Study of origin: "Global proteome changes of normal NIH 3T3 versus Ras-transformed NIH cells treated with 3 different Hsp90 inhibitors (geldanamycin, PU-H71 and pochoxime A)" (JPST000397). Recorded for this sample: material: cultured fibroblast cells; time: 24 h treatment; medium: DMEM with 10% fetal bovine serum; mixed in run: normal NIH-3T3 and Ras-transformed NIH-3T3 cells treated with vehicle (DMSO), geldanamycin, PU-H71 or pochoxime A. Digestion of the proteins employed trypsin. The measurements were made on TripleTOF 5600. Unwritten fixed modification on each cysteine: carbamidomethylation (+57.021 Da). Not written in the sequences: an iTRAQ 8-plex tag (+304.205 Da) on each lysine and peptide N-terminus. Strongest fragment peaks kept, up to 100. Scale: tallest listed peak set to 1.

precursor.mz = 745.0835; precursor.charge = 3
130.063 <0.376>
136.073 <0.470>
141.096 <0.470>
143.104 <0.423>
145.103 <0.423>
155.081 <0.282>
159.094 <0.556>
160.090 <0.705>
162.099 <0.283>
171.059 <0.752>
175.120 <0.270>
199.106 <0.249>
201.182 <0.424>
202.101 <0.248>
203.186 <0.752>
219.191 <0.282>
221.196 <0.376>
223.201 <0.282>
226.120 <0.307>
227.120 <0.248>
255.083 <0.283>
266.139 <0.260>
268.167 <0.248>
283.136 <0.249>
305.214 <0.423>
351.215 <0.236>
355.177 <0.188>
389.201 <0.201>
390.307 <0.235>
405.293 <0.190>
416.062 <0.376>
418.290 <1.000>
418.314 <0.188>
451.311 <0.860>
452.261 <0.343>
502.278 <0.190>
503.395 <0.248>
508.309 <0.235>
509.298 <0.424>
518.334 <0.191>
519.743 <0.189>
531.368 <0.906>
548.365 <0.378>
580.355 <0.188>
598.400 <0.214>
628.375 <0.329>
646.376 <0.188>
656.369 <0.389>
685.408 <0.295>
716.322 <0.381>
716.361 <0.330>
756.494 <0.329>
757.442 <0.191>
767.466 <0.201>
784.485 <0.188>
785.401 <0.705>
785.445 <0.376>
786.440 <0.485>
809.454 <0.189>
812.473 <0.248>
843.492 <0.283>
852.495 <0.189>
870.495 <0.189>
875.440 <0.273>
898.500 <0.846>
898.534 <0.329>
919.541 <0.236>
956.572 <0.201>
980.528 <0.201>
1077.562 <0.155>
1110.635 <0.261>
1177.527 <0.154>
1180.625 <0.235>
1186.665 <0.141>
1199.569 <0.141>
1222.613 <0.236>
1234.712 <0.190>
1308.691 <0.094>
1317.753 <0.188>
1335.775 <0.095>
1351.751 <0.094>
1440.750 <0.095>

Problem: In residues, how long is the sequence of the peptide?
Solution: Its length is 15 residues.

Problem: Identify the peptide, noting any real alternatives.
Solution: FGFELPQGPLGTSFK, high, 99%

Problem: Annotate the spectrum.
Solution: whole tag at 305.214, y1 at 451.311, b2 at 509.298, a3 at 628.375, b3 at 656.369, y3 at 685.408, b4 at 785.401, y5 at 843.492, a5 at 870.495, b5 at 898.500, y6 at 956.572, y8 at 1110.635, b8 at 1180.625, y10-H2O at 1317.753, y10 at 1335.775

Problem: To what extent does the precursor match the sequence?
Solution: Referenced to the computed m/z of 745.0874, the error is -5.3 ppm.